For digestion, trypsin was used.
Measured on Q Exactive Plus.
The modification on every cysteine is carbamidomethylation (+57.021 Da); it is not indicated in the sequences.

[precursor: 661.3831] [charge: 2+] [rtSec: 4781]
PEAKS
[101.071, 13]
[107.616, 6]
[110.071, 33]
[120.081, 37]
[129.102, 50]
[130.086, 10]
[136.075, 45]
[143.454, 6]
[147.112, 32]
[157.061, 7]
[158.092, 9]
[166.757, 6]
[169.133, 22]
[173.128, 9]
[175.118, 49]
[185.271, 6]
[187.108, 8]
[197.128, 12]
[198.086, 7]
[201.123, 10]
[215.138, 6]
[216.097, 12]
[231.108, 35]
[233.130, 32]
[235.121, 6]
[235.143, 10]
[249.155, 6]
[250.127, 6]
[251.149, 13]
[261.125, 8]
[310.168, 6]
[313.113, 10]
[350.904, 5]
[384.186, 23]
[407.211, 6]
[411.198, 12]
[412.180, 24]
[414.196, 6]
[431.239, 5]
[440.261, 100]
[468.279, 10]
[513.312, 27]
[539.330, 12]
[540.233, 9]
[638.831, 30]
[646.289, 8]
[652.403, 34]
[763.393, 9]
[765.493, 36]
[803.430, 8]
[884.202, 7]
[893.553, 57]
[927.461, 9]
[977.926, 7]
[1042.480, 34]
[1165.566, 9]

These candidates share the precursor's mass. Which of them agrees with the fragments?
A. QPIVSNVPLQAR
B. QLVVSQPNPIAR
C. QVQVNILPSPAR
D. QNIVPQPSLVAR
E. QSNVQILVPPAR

E; QSNVQILVPPAR. Matched b and y ions per candidate: 1 for A, 1 for B, 1 for C, 1 for D and 7 for E.

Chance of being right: 99%
Peak assignments:
101.07,a1
158.09,y1-NH3
175.12,y1
198.09,b2-H2O
216.10,b2
313.11,b3-NH3
411.20,b4-H2O
412.18,b4-NH3
440.26,y4
539.33,y5
540.23,b5-NH3
652.40,y6
765.49,y7
893.55,y8